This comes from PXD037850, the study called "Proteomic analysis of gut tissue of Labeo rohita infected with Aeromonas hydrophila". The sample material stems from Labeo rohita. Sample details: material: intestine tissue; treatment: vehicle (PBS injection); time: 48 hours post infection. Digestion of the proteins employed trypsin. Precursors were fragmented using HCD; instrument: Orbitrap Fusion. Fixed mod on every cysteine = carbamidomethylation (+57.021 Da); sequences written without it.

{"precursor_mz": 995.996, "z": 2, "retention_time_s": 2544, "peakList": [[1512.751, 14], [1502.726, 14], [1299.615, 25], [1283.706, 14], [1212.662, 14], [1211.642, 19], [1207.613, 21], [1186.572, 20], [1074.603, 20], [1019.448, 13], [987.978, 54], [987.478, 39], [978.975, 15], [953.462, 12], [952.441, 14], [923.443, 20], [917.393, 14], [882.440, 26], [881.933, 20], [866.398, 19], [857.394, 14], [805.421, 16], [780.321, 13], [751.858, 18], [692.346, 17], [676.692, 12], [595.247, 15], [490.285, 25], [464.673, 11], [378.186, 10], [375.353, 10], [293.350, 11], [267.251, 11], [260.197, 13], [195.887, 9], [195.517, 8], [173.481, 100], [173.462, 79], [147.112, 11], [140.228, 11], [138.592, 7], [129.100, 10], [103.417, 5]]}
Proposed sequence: VENHDNAHGLVISDTELK - 0.99
Modifications: none
Molecular formula: C84H135N25O31
Matched intensity: 43%
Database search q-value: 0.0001
Organism: Labeo rohita
Precursor neutral mass: 1989.977 Da
Order not fixed by the main ion series: V1-E2, N3-D5, N6-A7, G9-V11, S13-D14, T15-E16
Peak labels:
ion	m/z
prec-NH3^2+ isotope	987.98
prec-NH3^2+	987.48
y16^2+ isotope	882.44
y4	490.29
y16^2+	881.93
y10	1074.60
b11	1186.57
y11	1211.64
b16^2+	866.40
y6	692.35
y7	805.42
b5	595.25
b8	917.39
b16-H2O^2+	857.39
b7	780.32
y2	260.20
y1	147.11
y1-H2O	129.10